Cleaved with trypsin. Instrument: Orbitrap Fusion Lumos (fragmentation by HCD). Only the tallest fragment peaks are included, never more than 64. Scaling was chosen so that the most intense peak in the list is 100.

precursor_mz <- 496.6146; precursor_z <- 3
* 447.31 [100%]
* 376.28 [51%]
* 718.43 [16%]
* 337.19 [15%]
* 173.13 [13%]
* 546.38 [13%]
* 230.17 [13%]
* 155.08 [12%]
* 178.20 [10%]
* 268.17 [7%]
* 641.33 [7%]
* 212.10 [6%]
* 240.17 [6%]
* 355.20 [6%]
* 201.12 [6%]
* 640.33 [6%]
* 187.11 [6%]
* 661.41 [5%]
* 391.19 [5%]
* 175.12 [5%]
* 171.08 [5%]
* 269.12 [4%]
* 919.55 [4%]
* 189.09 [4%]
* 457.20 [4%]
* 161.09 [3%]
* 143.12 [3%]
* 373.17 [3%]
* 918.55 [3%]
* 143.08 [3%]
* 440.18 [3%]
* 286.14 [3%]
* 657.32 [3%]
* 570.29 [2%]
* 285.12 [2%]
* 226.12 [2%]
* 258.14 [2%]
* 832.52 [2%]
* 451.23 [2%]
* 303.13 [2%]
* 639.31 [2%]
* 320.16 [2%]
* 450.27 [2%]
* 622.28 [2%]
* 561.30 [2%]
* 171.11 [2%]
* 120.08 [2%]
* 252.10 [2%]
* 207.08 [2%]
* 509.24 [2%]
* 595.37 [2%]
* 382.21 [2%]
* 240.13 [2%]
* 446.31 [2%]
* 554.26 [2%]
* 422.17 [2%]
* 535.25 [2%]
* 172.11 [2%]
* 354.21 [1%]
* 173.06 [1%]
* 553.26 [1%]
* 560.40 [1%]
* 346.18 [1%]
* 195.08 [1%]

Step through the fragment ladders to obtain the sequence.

In neutral form, the 3+ precursor at m/z 496.6146 has a mass of 1486.822 Da.

Take water plus a proton (19.018) as the start and read the y series from the C-terminus:
y1 376.28: +357.26 = K(+229.16)
y2 447.31: +71.03 = A
y3 546.38: +99.07 = V
y4 661.41: +115.03 = D
y5 718.43: +57.02 = G
y7 918.55: +200.12 = a gap, perhaps L/I + S, or T + V
Going from the last y ion to the whole peptide (MH+): 569.28 = a gap (residues unknown)

b series, read from the N-terminus, starting from a proton (1.007):
b2 189.09: +188.08 = a gap, perhaps S + T
b3 303.13: +114.04 = N
b5 457.20: +154.07 = a gap, perhaps G + P
b6 570.29: +113.09 = L/I
b7 657.32: +87.03 = S

The complement of y 718.43 lies 113.09 from b 657.32: L/I

What the steps support is [188.08]N[154.07]LSLGDVAK[TMT6plex]; they leave the rest open. L = Leu or Ile.

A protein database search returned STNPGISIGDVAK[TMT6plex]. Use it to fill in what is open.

188.08 = ST (calculated 188.080)
154.07 = PG (calculated 154.074)
Its calculated mass is 1486.819 Da, and the precursor gives 1486.822.

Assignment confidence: 99%
Annotated peaks: y1 at 376.28 | y2 at 447.31 | y3 at 546.38 | y4 at 661.41 | y5 at 718.43 | y7 at 918.55 | b2 at 189.09 | b3 at 303.13 | b5 at 457.20 | b6 at 570.29 | b7 at 657.32 | b2-H2O at 171.08 | b3-H2O at 285.12 | b5-NH3 at 440.18 | b6-NH3 at 553.26 | b7-H2O at 639.31 | a2 at 161.09 | int(GI-CO) at 143.12 | int(PG) at 155.08 | int(GI) at 171.11 | int(GD) at 173.06 | int(IS-CO) at 173.13 | int(IS) at 201.12 | int(NP) at 212.10 | int(GIS-H2O) at 240.13 | int(GIS) at 258.14 | int(PGI) at 268.17 | int(NPG) at 269.12 | int(IGD) at 286.14 | int(PGIS) at 355.20 | int(SIGD) at 373.17 | int(NPGI) at 382.21 | intact tag at 230.17